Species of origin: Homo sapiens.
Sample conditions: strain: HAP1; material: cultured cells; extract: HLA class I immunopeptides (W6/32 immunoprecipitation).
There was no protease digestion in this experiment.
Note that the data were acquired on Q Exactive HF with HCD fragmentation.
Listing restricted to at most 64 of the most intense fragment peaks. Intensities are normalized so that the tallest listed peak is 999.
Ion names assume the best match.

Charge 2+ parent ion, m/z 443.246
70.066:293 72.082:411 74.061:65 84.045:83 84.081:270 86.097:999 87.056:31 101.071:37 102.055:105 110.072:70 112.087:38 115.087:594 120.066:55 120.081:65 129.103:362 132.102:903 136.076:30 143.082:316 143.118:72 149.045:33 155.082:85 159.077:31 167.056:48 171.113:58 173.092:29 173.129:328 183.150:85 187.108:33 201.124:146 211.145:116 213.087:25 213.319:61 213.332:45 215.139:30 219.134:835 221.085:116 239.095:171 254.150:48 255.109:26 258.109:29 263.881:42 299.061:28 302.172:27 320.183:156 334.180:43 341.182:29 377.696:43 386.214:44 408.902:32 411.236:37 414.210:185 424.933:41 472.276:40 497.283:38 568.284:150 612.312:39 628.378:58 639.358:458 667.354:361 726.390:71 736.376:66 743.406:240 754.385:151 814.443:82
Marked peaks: 132.102 y1 +L, 219.134 y2 +S, 472.276 y5 +PGV, 628.378 y6 +R, 743.406 y7 +D, 814.443 y8 +A, 143.082 b2 +AA, 258.109 b3 +D, 414.210 b4 +R, 568.284 b6 +PG, 667.354 b7 +V, 334.180 b7++, 754.385 b8 +S, 377.696 b8++, 201.124 y2-H2O, 736.376 b8-H2O, 115.087 a2, 386.214 a4, 639.358 a7, 726.390 a8, 155.082 internal PG, 187.108 internal VS, 254.150 internal PGV, 341.182 internal PGVS, 70.066 immonium P, 72.082 immonium V, 86.097 immonium L/I, 112.087 immonium R-NH3
Best candidate: AADRPGVSL (99%)
Elemental formula: C37H64N12O13; Calculated monoisotopic mass: 884.4716 Da; Cleavages seen: 7 of 8; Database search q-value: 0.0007; Organism: Homo sapiens; Observed mass: 884.477 Da